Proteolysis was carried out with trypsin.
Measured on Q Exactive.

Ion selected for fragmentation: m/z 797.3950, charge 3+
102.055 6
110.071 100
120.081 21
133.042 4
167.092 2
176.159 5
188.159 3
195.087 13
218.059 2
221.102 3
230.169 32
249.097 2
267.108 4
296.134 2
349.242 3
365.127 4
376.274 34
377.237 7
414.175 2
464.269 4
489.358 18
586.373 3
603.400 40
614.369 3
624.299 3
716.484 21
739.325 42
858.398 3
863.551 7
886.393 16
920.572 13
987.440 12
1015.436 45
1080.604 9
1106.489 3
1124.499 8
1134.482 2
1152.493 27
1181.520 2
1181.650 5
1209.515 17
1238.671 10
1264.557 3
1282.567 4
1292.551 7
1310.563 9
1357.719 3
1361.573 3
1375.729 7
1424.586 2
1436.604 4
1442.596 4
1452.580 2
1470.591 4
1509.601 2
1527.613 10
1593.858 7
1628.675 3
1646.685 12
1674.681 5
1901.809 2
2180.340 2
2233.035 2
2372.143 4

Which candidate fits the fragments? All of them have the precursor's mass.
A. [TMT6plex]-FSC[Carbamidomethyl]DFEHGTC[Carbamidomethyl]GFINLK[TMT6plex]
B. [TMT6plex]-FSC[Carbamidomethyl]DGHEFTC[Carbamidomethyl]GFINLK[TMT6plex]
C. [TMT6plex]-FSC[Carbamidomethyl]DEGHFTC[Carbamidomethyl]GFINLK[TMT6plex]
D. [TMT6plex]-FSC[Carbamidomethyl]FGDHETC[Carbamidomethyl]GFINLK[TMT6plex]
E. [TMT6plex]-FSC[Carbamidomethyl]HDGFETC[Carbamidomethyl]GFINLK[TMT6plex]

A

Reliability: 0.99
Assigned peaks: 376.27 y1, 489.36 y2, 603.40 y3, 716.48 y4, 863.55 y5, 920.57 y6, 1080.60 y7, 1181.65 y8, 1238.67 y9, 1375.73 y10, 377.24 b1, 464.27 b2, 624.30 b3, 739.33 b4, 886.39 b5, 1015.44 b6, 1152.49 b7, 1209.52 b8, 1310.56 b9, 1470.59 b10, 1527.61 b11, 1674.68 b12, 1901.81 b14, 586.37 y3-NH3, 1357.72 y10-H2O, 1134.48 b7-H2O, 1292.55 b9-H2O, 1452.58 b10-H2O, 1509.60 b11-H2O, 349.24 a1, 858.40 a5, 987.44 a6, 1124.50 a7, 1181.52 a8, 1282.57 a9, 1442.60 a10, 1646.69 a12, 167.09 int(HG-CO), 195.09 int(HG), 218.06 int(C[Carbamidomethyl]G), 249.10 int(EH-H2O), 267.11 int(EH), 296.13 int(HGT), 365.13 int(C[Carbamidomethyl]GF), 414.18 int(FEH), 102.06 Imm-E, 110.07 Imm-H, 120.08 Imm-F, 133.04 Imm-C(cam), 230.17 cleaved tag